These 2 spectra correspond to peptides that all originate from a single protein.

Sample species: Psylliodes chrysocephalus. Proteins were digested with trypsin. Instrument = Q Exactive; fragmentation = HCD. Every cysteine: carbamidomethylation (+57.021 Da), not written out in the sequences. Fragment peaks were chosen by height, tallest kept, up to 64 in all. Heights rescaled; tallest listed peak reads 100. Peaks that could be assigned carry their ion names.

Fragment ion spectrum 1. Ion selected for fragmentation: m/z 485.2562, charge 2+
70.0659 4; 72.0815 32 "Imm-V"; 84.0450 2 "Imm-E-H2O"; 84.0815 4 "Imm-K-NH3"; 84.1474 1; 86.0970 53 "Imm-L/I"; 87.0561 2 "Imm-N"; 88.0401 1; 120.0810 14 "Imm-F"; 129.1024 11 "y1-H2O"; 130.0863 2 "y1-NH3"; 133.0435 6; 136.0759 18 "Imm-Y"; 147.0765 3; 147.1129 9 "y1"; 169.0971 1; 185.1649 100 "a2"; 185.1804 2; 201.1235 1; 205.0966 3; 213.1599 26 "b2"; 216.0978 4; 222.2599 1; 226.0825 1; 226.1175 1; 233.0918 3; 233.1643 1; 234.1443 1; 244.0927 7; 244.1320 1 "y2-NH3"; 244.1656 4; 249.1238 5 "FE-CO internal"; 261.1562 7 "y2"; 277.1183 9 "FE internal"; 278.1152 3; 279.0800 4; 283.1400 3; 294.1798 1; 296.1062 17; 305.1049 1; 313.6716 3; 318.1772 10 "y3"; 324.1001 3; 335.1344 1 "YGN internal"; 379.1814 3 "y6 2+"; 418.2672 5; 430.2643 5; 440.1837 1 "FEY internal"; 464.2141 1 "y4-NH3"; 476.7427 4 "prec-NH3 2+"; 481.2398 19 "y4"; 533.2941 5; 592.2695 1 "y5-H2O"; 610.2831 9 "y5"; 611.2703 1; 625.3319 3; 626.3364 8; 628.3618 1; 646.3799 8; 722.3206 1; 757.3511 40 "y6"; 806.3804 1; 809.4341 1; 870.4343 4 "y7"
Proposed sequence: VIFEYGNK (very high)

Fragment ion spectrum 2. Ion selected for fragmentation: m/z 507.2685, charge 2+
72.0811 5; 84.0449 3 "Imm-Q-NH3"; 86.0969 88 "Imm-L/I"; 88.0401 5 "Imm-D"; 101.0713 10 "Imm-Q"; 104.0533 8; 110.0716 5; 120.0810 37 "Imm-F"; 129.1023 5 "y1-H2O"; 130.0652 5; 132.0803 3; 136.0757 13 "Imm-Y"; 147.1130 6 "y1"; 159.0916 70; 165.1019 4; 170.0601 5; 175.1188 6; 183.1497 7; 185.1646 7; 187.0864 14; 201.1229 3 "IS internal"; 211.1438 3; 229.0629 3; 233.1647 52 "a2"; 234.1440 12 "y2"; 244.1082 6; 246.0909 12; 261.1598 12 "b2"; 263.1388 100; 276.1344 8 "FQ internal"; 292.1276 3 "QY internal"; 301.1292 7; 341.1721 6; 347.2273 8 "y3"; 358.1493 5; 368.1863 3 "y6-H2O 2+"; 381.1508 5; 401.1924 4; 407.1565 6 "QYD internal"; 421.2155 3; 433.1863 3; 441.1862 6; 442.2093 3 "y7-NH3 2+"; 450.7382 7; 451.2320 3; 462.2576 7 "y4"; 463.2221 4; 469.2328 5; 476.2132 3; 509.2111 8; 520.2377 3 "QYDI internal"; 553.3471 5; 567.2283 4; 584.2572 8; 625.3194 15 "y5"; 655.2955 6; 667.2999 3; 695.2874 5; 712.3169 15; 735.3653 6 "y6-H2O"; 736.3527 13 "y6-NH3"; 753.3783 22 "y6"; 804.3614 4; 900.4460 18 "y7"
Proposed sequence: IFQYDISK (very high)

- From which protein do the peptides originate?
  SMP-30/Gluconolactonase/LRE-like region domain-containing protein (PSYICH_LOCUS5848, A0A9P0GCT3).

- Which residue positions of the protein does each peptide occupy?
  IFQYDISK (123-130), VIFEYGNK (139-146).

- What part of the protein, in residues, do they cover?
  16 of 245 residues (7%).